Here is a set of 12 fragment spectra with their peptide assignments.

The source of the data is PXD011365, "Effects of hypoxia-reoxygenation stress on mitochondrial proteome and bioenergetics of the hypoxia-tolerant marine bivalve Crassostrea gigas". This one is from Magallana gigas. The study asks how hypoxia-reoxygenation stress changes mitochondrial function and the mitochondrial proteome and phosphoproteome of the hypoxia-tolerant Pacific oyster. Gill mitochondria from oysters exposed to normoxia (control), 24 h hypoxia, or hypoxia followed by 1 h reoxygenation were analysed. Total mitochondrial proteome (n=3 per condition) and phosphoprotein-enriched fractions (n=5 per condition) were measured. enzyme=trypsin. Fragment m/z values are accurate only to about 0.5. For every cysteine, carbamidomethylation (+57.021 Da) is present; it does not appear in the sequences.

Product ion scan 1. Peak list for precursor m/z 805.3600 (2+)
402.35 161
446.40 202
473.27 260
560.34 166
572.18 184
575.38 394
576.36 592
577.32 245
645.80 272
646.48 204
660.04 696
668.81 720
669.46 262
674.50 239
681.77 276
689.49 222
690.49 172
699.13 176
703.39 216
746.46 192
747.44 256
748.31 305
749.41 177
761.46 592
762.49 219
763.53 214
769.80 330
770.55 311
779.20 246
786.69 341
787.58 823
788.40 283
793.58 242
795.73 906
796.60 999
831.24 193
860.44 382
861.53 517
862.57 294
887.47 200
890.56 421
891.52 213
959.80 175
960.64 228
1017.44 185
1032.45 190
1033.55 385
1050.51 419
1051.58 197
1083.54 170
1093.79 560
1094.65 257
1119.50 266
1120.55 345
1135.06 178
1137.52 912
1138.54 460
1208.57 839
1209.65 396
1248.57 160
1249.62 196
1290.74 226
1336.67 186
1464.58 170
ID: SWQASCESVEDALK
Match confidence: secure, 99%
PTMs: only the fixed ones | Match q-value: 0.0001
Peak assignments:
402.35 161 b3
446.40 202 y4
473.27 260 b4
560.34 166 b5
572.18 184 n/a
575.38 394 y5
576.36 592 n/a
577.32 245 n/a
645.80 272 n/a
646.48 204 n/a
660.04 696 n/a
668.81 720 y12^2
669.46 262 n/a
674.50 239 y6
681.77 276 n/a
689.49 222 n/a
690.49 172 n/a
699.13 176 n/a
703.39 216 b6-NH3
746.46 192 n/a
747.44 256 n/a
748.31 305 n/a
749.41 177 n/a
761.46 592 y7
762.49 219 y7 iso1
763.53 214 n/a
769.80 330 n/a
770.55 311 n/a
779.20 246 n/a
786.69 341 n/a
787.58 823 n/a
788.40 283 n/a
793.58 242 n/a
795.73 906 n/a
796.60 999 precursor-H2O^2
831.24 193 n/a
860.44 382 n/a
861.53 517 n/a
862.57 294 n/a
887.47 200 n/a
890.56 421 y8
891.52 213 y8 iso1
959.80 175 n/a
960.64 228 n/a
1017.44 185 b9-H2O
1032.45 190 n/a
1033.55 385 n/a
1050.51 419 y9
1051.58 197 y9 iso1
1083.54 170 n/a
1093.79 560 n/a
1094.65 257 n/a
1119.50 266 y10-H2O
1120.55 345 n/a
1135.06 178 n/a
1137.52 912 y10
1138.54 460 y10 iso1
1208.57 839 y11
1209.65 396 y11 iso1
1248.57 160 n/a
1249.62 196 n/a
1290.74 226 n/a
1336.67 186 y12
1464.58 170 n/a

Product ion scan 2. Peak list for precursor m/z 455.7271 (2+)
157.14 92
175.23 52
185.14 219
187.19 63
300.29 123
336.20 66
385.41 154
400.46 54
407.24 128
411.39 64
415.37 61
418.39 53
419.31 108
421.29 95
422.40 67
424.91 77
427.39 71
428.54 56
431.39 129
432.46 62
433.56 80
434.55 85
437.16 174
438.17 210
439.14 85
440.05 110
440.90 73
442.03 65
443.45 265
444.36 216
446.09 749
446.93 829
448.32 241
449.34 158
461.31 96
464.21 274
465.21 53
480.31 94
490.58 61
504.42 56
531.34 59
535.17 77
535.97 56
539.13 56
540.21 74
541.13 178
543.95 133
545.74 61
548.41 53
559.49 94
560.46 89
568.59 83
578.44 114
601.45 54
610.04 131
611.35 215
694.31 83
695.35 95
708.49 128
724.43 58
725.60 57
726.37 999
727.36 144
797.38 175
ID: IADFGMTR
Match confidence: secure, 99%
PTMs: none | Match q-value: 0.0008
Peak assignments:
157.14 92 a2 or y1-H2O
175.23 52 y1
185.14 219 b2
187.19 63 n/a
300.29 123 b3
336.20 66 n/a
385.41 154 n/a
400.46 54 n/a
407.24 128 y3
411.39 64 n/a
415.37 61 n/a
418.39 53 n/a
419.31 108 n/a
421.29 95 n/a
422.40 67 n/a
424.91 77 n/a
427.39 71 n/a
428.54 56 n/a
431.39 129 n/a
432.46 62 n/a
433.56 80 n/a
434.55 85 n/a
437.16 174 n/a
438.17 210 n/a
439.14 85 n/a
440.05 110 n/a
440.90 73 n/a
442.03 65 n/a
443.45 265 n/a
444.36 216 n/a
446.09 749 n/a
446.93 829 precursor-H2O^2
448.32 241 n/a
449.34 158 n/a
461.31 96 n/a
464.21 274 y4
465.21 53 y4 iso1
480.31 94 n/a
490.58 61 n/a
504.42 56 b5
531.34 59 n/a
535.17 77 n/a
535.97 56 n/a
539.13 56 n/a
540.21 74 n/a
541.13 178 n/a
543.95 133 n/a
545.74 61 n/a
548.41 53 n/a
559.49 94 n/a
560.46 89 n/a
568.59 83 n/a
578.44 114 n/a
601.45 54 n/a
610.04 131 n/a
611.35 215 y5
694.31 83 n/a
695.35 95 n/a
708.49 128 n/a
724.43 58 n/a
725.60 57 n/a
726.37 999 y6
727.36 144 y6 iso1
797.38 175 y7

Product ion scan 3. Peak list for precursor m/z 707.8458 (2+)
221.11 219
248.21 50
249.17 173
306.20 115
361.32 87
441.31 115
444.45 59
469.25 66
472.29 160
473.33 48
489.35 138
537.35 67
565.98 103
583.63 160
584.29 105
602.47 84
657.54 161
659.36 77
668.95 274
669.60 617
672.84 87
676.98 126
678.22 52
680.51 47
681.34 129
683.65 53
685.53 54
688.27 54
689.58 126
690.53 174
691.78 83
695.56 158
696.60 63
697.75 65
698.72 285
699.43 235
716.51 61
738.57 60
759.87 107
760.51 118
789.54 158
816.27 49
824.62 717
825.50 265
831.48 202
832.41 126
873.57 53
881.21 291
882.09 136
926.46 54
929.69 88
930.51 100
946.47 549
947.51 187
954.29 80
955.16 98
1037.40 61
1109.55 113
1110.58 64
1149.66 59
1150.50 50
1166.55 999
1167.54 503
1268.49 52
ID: TFGYDDNLQLTK
Match confidence: secure, 99%
PTMs: none | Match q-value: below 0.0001
Peak assignments:
221.11 219 a2
248.21 50 y2
249.17 173 b2
306.20 115 b3
361.32 87 y3
441.31 115 a4
444.45 59 n/a
469.25 66 b4
472.29 160 y4-NH3
473.33 48 y4-NH3 iso1
489.35 138 y4
537.35 67 n/a
565.98 103 n/a
583.63 160 n/a
584.29 105 b5
602.47 84 y5
657.54 161 y11^2
659.36 77 n/a
668.95 274 n/a
669.60 617 n/a
672.84 87 n/a
676.98 126 n/a
678.22 52 n/a
680.51 47 n/a
681.34 129 b6-H2O
683.65 53 n/a
685.53 54 n/a
688.27 54 n/a
689.58 126 n/a
690.53 174 n/a
691.78 83 n/a
695.56 158 n/a
696.60 63 n/a
697.75 65 n/a
698.72 285 precursor-H2O^2
699.43 235 n/a
716.51 61 y6
738.57 60 n/a
759.87 107 n/a
760.51 118 n/a
789.54 158 n/a
816.27 49 n/a
824.62 717 n/a
825.50 265 n/a
831.48 202 y7
832.41 126 y7 iso1
873.57 53 n/a
881.21 291 n/a
882.09 136 n/a
926.46 54 b8
929.69 88 n/a
930.51 100 n/a
946.47 549 y8
947.51 187 y8 iso1
954.29 80 n/a
955.16 98 n/a
1037.40 61 b9-NH3
1109.55 113 y9
1110.58 64 y9 iso1
1149.66 59 n/a
1150.50 50 n/a
1166.55 999 y10
1167.54 503 n/a
1268.49 52 b11

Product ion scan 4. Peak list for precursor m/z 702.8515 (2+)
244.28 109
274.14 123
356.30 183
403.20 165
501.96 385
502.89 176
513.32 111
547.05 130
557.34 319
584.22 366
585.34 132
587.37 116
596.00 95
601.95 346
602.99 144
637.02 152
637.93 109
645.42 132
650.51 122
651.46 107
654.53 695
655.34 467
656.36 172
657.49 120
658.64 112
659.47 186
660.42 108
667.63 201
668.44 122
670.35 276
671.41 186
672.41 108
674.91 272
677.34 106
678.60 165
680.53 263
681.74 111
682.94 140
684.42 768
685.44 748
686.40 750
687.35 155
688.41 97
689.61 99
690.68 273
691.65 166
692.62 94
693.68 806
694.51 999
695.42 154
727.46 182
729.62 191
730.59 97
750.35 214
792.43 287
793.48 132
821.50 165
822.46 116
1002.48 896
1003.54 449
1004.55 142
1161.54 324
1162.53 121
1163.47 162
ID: MAAEPIHAPNEPK
Match confidence: secure, 99%
PTMs: none | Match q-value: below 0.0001
Peak assignments:
244.28 109 y2
274.14 123 b3
356.30 183 n/a
403.20 165 b4
501.96 385 y9^2
502.89 176 n/a
513.32 111 n/a
547.05 130 n/a
557.34 319 n/a
584.22 366 y5
585.34 132 y5 iso1
587.37 116 n/a
596.00 95 n/a
601.95 346 y11^2
602.99 144 n/a
637.02 152 n/a
637.93 109 n/a
645.42 132 n/a
650.51 122 n/a
651.46 107 n/a
654.53 695 n/a
655.34 467 y6
656.36 172 y6 iso1
657.49 120 n/a
658.64 112 n/a
659.47 186 n/a
660.42 108 n/a
667.63 201 n/a
668.44 122 n/a
670.35 276 n/a
671.41 186 n/a
672.41 108 n/a
674.91 272 n/a
677.34 106 n/a
678.60 165 n/a
680.53 263 n/a
681.74 111 n/a
682.94 140 n/a
684.42 768 n/a
685.44 748 n/a
686.40 750 n/a
687.35 155 n/a
688.41 97 n/a
689.61 99 n/a
690.68 273 n/a
691.65 166 n/a
692.62 94 n/a
693.68 806 precursor-H2O^2
694.51 999 n/a
695.42 154 n/a
727.46 182 n/a
729.62 191 n/a
730.59 97 n/a
750.35 214 b7
792.43 287 y7
793.48 132 y7 iso1
821.50 165 b8
822.46 116 n/a
1002.48 896 y9
1003.54 449 y9 iso1
1004.55 142 n/a
1161.54 324 b11
1162.53 121 b11 iso1
1163.47 162 n/a

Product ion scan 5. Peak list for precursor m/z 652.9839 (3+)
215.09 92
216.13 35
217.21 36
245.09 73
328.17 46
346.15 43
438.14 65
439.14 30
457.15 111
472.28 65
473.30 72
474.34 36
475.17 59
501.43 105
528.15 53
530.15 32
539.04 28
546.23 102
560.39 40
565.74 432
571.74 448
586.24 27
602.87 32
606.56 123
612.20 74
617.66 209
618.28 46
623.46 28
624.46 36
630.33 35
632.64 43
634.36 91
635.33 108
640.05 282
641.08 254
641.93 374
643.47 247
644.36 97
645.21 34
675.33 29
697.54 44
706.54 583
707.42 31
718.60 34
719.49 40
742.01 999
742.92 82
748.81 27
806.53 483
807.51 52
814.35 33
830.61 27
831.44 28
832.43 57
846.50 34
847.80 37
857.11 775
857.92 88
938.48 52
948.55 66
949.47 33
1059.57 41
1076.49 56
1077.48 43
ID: DETEAEAPIPQVESGEKK
Match confidence: probable, 90%
PTMs: none | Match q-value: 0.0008
Peak assignments:
215.09 92 n/a
216.13 35 n/a
217.21 36 n/a
245.09 73 b2
328.17 46 b3-H2O
346.15 43 b3
438.14 65 n/a
439.14 30 n/a
457.15 111 b4-H2O
472.28 65 n/a
473.30 72 n/a
474.34 36 n/a
475.17 59 b4
501.43 105 y9^2
528.15 53 b5-H2O
530.15 32 n/a
539.04 28 n/a
546.23 102 b5
560.39 40 n/a
565.74 432 n/a
571.74 448 y16^3
586.24 27 n/a
602.87 32 n/a
606.56 123 y11^2
612.20 74 n/a
617.66 209 n/a
618.28 46 n/a
623.46 28 n/a
624.46 36 n/a
630.33 35 n/a
632.64 43 n/a
634.36 91 n/a
635.33 108 n/a
640.05 282 n/a
641.08 254 n/a
641.93 374 y12^2
643.47 247 n/a
644.36 97 n/a
645.21 34 n/a
675.33 29 b6
697.54 44 n/a
706.54 583 y13^2
707.42 31 n/a
718.60 34 n/a
719.49 40 n/a
742.01 999 y14^2
742.92 82 n/a
748.81 27 b14^2
806.53 483 y15^2
807.51 52 n/a
814.35 33 n/a
830.61 27 n/a
831.44 28 n/a
832.43 57 n/a
846.50 34 n/a
847.80 37 n/a
857.11 775 y16^2
857.92 88 n/a
938.48 52 n/a
948.55 66 n/a
949.47 33 n/a
1059.57 41 n/a
1076.49 56 n/a
1077.48 43 n/a

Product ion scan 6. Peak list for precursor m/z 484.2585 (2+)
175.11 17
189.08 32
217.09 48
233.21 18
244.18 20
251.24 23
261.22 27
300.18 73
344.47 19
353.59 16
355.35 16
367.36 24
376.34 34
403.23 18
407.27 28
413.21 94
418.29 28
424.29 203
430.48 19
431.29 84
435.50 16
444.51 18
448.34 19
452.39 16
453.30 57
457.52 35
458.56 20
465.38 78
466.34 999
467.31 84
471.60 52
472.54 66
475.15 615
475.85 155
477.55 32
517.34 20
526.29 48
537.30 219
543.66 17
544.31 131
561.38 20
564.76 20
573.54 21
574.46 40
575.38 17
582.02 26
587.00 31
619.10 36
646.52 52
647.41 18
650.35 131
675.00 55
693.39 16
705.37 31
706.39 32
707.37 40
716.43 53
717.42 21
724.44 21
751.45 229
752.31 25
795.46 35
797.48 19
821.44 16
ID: DTTLIYNK
Match confidence: secure, 99%
PTMs: none | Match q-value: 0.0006
Peak assignments:
175.11 17 n/a
189.08 32 a2
217.09 48 b2
233.21 18 n/a
244.18 20 n/a
251.24 23 n/a
261.22 27 y2
300.18 73 b3-H2O
344.47 19 n/a
353.59 16 n/a
355.35 16 n/a
367.36 24 n/a
376.34 34 y6^2
403.23 18 n/a
407.27 28 y3-NH3
413.21 94 b4-H2O
418.29 28 n/a
424.29 203 y3
430.48 19 n/a
431.29 84 b4
435.50 16 n/a
444.51 18 n/a
448.34 19 n/a
452.39 16 n/a
453.30 57 n/a
457.52 35 n/a
458.56 20 n/a
465.38 78 n/a
466.34 999 n/a
467.31 84 n/a
471.60 52 n/a
472.54 66 n/a
475.15 615 precursor-H2O^2
475.85 155 n/a
477.55 32 n/a
517.34 20 n/a
526.29 48 b5-H2O
537.30 219 y4
543.66 17 n/a
544.31 131 b5
561.38 20 n/a
564.76 20 n/a
573.54 21 n/a
574.46 40 n/a
575.38 17 n/a
582.02 26 n/a
587.00 31 n/a
619.10 36 n/a
646.52 52 n/a
647.41 18 n/a
650.35 131 y5
675.00 55 n/a
693.39 16 n/a
705.37 31 n/a
706.39 32 n/a
707.37 40 b6
716.43 53 n/a
717.42 21 n/a
724.44 21 n/a
751.45 229 y6
752.31 25 y6 iso1
795.46 35 n/a
797.48 19 n/a
821.44 16 b7

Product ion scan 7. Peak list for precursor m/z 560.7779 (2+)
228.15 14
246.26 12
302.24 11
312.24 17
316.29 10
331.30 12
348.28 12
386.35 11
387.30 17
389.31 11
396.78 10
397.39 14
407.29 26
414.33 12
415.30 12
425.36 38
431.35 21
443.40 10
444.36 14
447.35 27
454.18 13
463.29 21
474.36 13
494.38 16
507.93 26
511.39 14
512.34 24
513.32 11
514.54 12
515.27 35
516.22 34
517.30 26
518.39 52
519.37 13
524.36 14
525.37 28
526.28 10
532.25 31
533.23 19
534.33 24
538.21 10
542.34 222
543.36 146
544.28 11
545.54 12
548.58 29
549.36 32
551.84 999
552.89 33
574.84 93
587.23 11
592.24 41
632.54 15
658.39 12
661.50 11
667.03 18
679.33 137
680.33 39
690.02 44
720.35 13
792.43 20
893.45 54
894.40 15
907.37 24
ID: QVTLSEDGSGK
Match confidence: secure, 99%
PTMs: none | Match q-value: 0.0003
Peak assignments:
228.15 14 n/a
246.26 12 n/a
302.24 11 n/a
312.24 17 n/a
316.29 10 n/a
331.30 12 n/a
348.28 12 n/a
386.35 11 n/a
387.30 17 n/a
389.31 11 n/a
396.78 10 n/a
397.39 14 n/a
407.29 26 n/a
414.33 12 n/a
415.30 12 n/a
425.36 38 b4-NH3
431.35 21 n/a
443.40 10 n/a
444.36 14 n/a
447.35 27 y9^2
454.18 13 n/a
463.29 21 y5
474.36 13 n/a
494.38 16 n/a
507.93 26 n/a
511.39 14 n/a
512.34 24 b5-NH3
513.32 11 n/a
514.54 12 n/a
515.27 35 n/a
516.22 34 n/a
517.30 26 n/a
518.39 52 n/a
519.37 13 n/a
524.36 14 n/a
525.37 28 n/a
526.28 10 n/a
532.25 31 n/a
533.23 19 n/a
534.33 24 n/a
538.21 10 n/a
542.34 222 n/a
543.36 146 n/a
544.28 11 n/a
545.54 12 n/a
548.58 29 n/a
549.36 32 n/a
551.84 999 precursor-H2O^2
552.89 33 n/a
574.84 93 n/a
587.23 11 n/a
592.24 41 y6
632.54 15 n/a
658.39 12 n/a
661.50 11 n/a
667.03 18 n/a
679.33 137 y7
680.33 39 y7 iso1
690.02 44 n/a
720.35 13 n/a
792.43 20 n/a
893.45 54 y9
894.40 15 y9 iso1
907.37 24 n/a

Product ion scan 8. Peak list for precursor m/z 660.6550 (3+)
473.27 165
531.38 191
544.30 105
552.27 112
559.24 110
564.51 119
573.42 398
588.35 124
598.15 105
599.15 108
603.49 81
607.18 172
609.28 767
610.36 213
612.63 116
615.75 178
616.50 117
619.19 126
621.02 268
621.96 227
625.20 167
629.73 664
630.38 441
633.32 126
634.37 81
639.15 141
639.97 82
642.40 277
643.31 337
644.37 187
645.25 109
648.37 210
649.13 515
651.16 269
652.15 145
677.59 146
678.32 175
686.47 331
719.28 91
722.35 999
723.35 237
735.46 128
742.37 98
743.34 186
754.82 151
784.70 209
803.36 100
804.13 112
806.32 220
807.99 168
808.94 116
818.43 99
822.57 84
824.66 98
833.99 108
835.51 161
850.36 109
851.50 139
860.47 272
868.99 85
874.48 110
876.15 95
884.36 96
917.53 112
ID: MFDHLVSSNNLLGEFEK
Match confidence: secure, 99%
PTMs: none | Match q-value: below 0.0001
Peak assignments:
473.27 165 n/a
531.38 191 n/a
544.30 105 n/a
552.27 112 y4
559.24 110 n/a
564.51 119 n/a
573.42 398 b10^2
588.35 124 n/a
598.15 105 n/a
599.15 108 n/a
603.49 81 n/a
607.18 172 n/a
609.28 767 y5
610.36 213 y5 iso1
612.63 116 n/a
615.75 178 n/a
616.50 117 n/a
619.19 126 n/a
621.02 268 n/a
621.96 227 n/a
625.20 167 n/a
629.73 664 b11^2
630.38 441 n/a
633.32 126 n/a
634.37 81 n/a
639.15 141 n/a
639.97 82 n/a
642.40 277 n/a
643.31 337 n/a
644.37 187 n/a
645.25 109 n/a
648.37 210 n/a
649.13 515 n/a
651.16 269 n/a
652.15 145 n/a
677.59 146 n/a
678.32 175 n/a
686.47 331 b12^2
719.28 91 n/a
722.35 999 y6
723.35 237 y6 iso1
735.46 128 n/a
742.37 98 n/a
743.34 186 b6
754.82 151 n/a
784.70 209 n/a
803.36 100 n/a
804.13 112 n/a
806.32 220 n/a
807.99 168 n/a
808.94 116 n/a
818.43 99 y7-NH3
822.57 84 n/a
824.66 98 n/a
833.99 108 n/a
835.51 161 y7
850.36 109 n/a
851.50 139 y15^2
860.47 272 n/a
868.99 85 n/a
874.48 110 n/a
876.15 95 n/a
884.36 96 n/a
917.53 112 b16^2 or b8

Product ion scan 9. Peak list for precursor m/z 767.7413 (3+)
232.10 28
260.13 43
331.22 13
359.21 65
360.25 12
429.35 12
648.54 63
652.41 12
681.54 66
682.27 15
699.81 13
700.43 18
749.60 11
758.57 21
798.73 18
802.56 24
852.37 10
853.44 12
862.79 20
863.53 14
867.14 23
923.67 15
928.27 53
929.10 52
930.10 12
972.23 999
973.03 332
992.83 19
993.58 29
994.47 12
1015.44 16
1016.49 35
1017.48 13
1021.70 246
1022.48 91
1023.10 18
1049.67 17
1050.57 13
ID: CVVPIEGSGGLLSVFELDKPGK
Match confidence: probable, 90%
PTMs: only the fixed ones | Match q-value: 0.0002
Peak assignments:
232.10 28 a2
260.13 43 b2
331.22 13 n/a
359.21 65 b3
360.25 12 b3 iso1
429.35 12 n/a
648.54 63 y19^3
652.41 12 n/a
681.54 66 y20^3
682.27 15 n/a
699.81 13 n/a
700.43 18 n/a
749.60 11 n/a
758.57 21 b15^2
798.73 18 n/a
802.56 24 y16^2
852.37 10 n/a
853.44 12 n/a
862.79 20 n/a
863.53 14 n/a
867.14 23 y17^2
923.67 15 n/a
928.27 53 n/a
929.10 52 n/a
930.10 12 n/a
972.23 999 y19^2
973.03 332 n/a
992.83 19 n/a
993.58 29 n/a
994.47 12 n/a
1015.44 16 n/a
1016.49 35 n/a
1017.48 13 n/a
1021.70 246 y20^2
1022.48 91 n/a
1023.10 18 n/a
1049.67 17 n/a
1050.57 13 n/a

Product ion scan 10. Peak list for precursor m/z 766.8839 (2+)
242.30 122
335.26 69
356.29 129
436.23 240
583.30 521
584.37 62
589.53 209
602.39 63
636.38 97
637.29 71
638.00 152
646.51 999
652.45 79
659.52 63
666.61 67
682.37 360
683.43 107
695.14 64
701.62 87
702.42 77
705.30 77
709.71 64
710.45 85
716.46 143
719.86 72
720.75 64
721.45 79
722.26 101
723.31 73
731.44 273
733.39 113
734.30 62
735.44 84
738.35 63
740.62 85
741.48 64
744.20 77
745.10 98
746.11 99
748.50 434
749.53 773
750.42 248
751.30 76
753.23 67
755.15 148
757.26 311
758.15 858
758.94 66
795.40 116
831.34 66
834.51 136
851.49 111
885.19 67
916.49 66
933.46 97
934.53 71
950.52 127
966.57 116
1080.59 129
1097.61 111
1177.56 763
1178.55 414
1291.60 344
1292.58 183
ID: LQNPNGNIVFTCR
Match confidence: secure, 99%
PTMs: only the fixed ones | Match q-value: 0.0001
Peak assignments:
242.30 122 b2
335.26 69 y2
356.29 129 b3
436.23 240 y3 or b4-NH3
583.30 521 y4
584.37 62 y4 iso1
589.53 209 y10^2
602.39 63 n/a
636.38 97 n/a
637.29 71 n/a
638.00 152 n/a
646.51 999 y11^2
652.45 79 n/a
659.52 63 n/a
666.61 67 n/a
682.37 360 y5
683.43 107 y5 iso1
695.14 64 n/a
701.62 87 y12-H2O^2
702.42 77 n/a
705.30 77 n/a
709.71 64 n/a
710.45 85 y12^2 or a7
716.46 143 n/a
719.86 72 n/a
720.75 64 n/a
721.45 79 b7-NH3
722.26 101 n/a
723.31 73 n/a
731.44 273 n/a
733.39 113 n/a
734.30 62 n/a
735.44 84 n/a
738.35 63 b7
740.62 85 n/a
741.48 64 n/a
744.20 77 n/a
745.10 98 n/a
746.11 99 n/a
748.50 434 n/a
749.53 773 n/a
750.42 248 n/a
751.30 76 n/a
753.23 67 n/a
755.15 148 n/a
757.26 311 n/a
758.15 858 precursor-H2O^2
758.94 66 n/a
795.40 116 y6
831.34 66 n/a
834.51 136 b8-NH3
851.49 111 b8
885.19 67 n/a
916.49 66 n/a
933.46 97 b9-NH3
934.53 71 b9-NH3 iso1
950.52 127 b9
966.57 116 y8
1080.59 129 y9
1097.61 111 b10
1177.56 763 y10
1178.55 414 y10 iso1
1291.60 344 y11
1292.58 183 y11 iso1

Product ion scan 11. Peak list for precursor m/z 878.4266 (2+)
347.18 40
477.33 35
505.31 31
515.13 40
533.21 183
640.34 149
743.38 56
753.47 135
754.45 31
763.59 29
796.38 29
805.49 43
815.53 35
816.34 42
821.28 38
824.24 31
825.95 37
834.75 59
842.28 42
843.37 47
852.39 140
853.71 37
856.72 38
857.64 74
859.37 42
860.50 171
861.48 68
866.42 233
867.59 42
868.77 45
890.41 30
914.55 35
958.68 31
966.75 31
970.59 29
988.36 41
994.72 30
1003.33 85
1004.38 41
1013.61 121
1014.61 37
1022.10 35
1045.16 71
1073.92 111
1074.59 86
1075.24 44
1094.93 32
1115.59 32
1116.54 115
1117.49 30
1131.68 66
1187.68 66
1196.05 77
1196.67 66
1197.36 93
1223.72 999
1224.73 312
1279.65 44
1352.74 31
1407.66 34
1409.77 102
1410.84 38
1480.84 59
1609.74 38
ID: DCAGEPLFLLYQAMK
Match confidence: secure, 99%
PTMs: only the fixed ones | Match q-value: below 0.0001
Peak assignments:
347.18 40 b3
477.33 35 y4
505.31 31 a5
515.13 40 b5-H2O
533.21 183 b5
640.34 149 y5
743.38 56 b7
753.47 135 y6
754.45 31 y6 iso1
763.59 29 n/a
796.38 29 n/a
805.49 43 n/a
815.53 35 n/a
816.34 42 n/a
821.28 38 n/a
824.24 31 n/a
825.95 37 n/a
834.75 59 n/a
842.28 42 n/a
843.37 47 n/a
852.39 140 n/a
853.71 37 n/a
856.72 38 n/a
857.64 74 n/a
859.37 42 n/a
860.50 171 n/a
861.48 68 n/a
866.42 233 y7
867.59 42 y7 iso1
868.77 45 n/a
890.41 30 b8
914.55 35 n/a
958.68 31 n/a
966.75 31 n/a
970.59 29 n/a
988.36 41 n/a
994.72 30 n/a
1003.33 85 b9
1004.38 41 b9 iso1
1013.61 121 y8
1014.61 37 y8 iso1
1022.10 35 n/a
1045.16 71 n/a
1073.92 111 n/a
1074.59 86 n/a
1075.24 44 n/a
1094.93 32 n/a
1115.59 32 n/a
1116.54 115 b10
1117.49 30 b10 iso1
1131.68 66 n/a
1187.68 66 n/a
1196.05 77 n/a
1196.67 66 n/a
1197.36 93 n/a
1223.72 999 y10
1224.73 312 y10 iso1
1279.65 44 b11
1352.74 31 y11
1407.66 34 b12
1409.77 102 y12
1410.84 38 y12 iso1
1480.84 59 y13
1609.74 38 b14

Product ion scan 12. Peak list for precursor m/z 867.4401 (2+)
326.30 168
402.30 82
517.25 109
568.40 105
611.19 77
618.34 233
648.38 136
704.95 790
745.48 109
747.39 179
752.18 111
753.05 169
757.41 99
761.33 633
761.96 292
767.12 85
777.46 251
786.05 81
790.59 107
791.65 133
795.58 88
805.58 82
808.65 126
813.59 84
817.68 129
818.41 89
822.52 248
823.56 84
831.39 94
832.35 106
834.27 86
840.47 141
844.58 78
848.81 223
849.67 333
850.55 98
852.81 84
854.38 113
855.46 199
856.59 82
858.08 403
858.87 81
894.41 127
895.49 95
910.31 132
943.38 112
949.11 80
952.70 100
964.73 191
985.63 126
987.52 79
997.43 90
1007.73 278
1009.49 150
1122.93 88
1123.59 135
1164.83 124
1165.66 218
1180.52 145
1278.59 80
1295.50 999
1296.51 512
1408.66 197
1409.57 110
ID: VLLLDGNDFETDINR
Match confidence: secure, 99%
PTMs: none | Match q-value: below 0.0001
Peak assignments:
326.30 168 b3
402.30 82 y3
517.25 109 y4
568.40 105 n/a
611.19 77 n/a
618.34 233 y5
648.38 136 y11^2
704.95 790 y12^2
745.48 109 n/a
747.39 179 y6
752.18 111 n/a
753.05 169 n/a
757.41 99 n/a
761.33 633 y13^2
761.96 292 n/a
767.12 85 n/a
777.46 251 n/a
786.05 81 n/a
790.59 107 n/a
791.65 133 n/a
795.58 88 n/a
805.58 82 n/a
808.65 126 n/a
813.59 84 n/a
817.68 129 n/a
818.41 89 n/a
822.52 248 b8-H2O
823.56 84 b8-H2O iso1
831.39 94 n/a
832.35 106 n/a
834.27 86 n/a
840.47 141 b8
844.58 78 n/a
848.81 223 n/a
849.67 333 n/a
850.55 98 n/a
852.81 84 n/a
854.38 113 n/a
855.46 199 n/a
856.59 82 n/a
858.08 403 precursor-H2O^2
858.87 81 n/a
894.41 127 y7
895.49 95 n/a
910.31 132 n/a
943.38 112 n/a
949.11 80 n/a
952.70 100 n/a
964.73 191 n/a
985.63 126 n/a
987.52 79 b9
997.43 90 n/a
1007.73 278 n/a
1009.49 150 y8
1122.93 88 n/a
1123.59 135 y9
1164.83 124 n/a
1165.66 218 n/a
1180.52 145 y10
1278.59 80 y11-NH3
1295.50 999 y11
1296.51 512 y11 iso1
1408.66 197 y12
1409.57 110 y12 iso1